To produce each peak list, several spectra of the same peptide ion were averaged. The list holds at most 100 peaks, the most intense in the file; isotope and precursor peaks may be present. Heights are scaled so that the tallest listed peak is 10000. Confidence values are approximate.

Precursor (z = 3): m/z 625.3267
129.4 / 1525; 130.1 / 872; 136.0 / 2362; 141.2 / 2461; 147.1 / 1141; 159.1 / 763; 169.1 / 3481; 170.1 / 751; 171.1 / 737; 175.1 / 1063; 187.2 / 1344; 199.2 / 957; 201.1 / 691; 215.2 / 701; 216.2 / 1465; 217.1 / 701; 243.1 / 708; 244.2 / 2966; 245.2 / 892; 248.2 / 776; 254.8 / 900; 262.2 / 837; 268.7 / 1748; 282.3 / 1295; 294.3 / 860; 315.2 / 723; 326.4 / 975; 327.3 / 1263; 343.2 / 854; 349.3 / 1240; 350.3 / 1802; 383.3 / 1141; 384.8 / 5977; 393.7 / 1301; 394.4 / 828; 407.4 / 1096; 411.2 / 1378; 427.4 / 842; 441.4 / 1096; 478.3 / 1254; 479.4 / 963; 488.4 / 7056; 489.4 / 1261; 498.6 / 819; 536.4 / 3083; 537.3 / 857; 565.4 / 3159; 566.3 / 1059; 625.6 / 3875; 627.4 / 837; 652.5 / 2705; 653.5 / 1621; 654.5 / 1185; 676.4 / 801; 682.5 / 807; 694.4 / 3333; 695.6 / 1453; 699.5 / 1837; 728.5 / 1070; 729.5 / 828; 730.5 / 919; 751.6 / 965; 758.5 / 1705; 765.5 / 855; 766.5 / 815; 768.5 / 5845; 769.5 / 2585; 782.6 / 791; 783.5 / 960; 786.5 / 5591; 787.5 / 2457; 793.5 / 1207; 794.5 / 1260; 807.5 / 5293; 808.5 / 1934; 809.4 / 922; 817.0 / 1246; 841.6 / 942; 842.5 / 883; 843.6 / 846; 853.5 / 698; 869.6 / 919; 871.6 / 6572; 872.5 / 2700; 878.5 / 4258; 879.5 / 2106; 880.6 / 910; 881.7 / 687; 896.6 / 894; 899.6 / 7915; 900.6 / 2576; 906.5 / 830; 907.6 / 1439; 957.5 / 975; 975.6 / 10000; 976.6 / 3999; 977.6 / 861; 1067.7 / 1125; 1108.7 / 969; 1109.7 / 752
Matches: {"RHLEYSLPALESETTK": 0.99}
Share of listed intensity explained: 51%; Bond coverage: 13 of 15
Interpreted peaks: y(2) (248.2), b(4) 2+ (268.7), b(2) (294.3), y(3) (349.3), b(5) 2+ (350.3), b(3) (407.4), y(4) (478.3), y(9) 2+ (488.4), b(4) (536.4), b(4) isotope (537.3), y(5) (565.4), y(5) isotope (566.3), y(6)-H2O (676.4), y(6) (694.4), y(6) isotope (695.6), b(5) (699.5), a(6) (758.5), b(6)-H2O (768.5), b(6) (786.5), b(6) isotope (787.5), y(7) (807.5), y(7) isotope (808.5), a(7) (871.6), y(8) (878.5), y(8) isotope (879.5), b(7) (899.6), b(7) isotope (900.6), y(9) (975.6), y(9) isotope (976.6), b(9) (1067.7)

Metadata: The sample was sourced from Zea mays. The peptide ions were fragmented by HCD. Fragments were measured at unit resolution, so match them within 0.5 m/z.